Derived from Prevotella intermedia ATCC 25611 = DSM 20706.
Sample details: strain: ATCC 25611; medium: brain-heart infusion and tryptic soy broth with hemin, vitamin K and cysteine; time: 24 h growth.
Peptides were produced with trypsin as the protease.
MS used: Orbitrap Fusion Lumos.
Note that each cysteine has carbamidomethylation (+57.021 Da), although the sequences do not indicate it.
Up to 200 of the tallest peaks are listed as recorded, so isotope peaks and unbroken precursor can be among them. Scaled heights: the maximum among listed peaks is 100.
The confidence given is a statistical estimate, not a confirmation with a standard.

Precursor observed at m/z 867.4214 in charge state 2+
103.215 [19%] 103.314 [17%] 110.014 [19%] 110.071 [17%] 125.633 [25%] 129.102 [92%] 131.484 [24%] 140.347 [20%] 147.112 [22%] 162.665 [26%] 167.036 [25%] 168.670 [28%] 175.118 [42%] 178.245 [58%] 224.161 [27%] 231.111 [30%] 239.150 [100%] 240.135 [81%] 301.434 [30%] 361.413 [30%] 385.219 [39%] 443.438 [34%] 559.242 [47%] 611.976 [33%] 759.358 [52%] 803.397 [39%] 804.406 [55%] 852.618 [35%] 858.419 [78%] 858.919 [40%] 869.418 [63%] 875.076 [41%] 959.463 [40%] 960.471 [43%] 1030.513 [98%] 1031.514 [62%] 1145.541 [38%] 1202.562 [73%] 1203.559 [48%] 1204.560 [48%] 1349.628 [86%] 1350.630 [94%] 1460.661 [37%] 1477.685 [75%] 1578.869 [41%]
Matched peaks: y1 +R = 175.118 | y4 +CHS = 559.242 | y6 +TV = 759.358 | y7 +V = 858.419 | y9 +AT = 1030.513 | y10 +D = 1145.541 | y11 +G = 1202.562 | y12 +F = 1349.628 | y13 +Q = 1477.685 | y14^2 +K = 803.397 | b3 +QKQ = 385.219 | y13-NH3 = 1460.661 | b2-H2O = 239.150 | b2-NH3 = 240.135 | immonium H = 110.071 | y9+i = 1031.514 | y11+i = 1203.559 | y11+2i = 1204.560 | y12+i = 1350.630
Ranking:
1. QKQFGDATVTVCHSR, probability 99%
Modified residues: only the fixed ones; Calculated mass: 1732.8315 Da; Mass error: -1.9 ppm; Explained intensity: 56%; Source protein: Bifunctional protein FolD (folD, A0A0S3UI34); Position in protein: 181-195; Organism: Prevotella intermedia; Order not fixed by the main ion series: A7-T8, T10-V11, C12-S14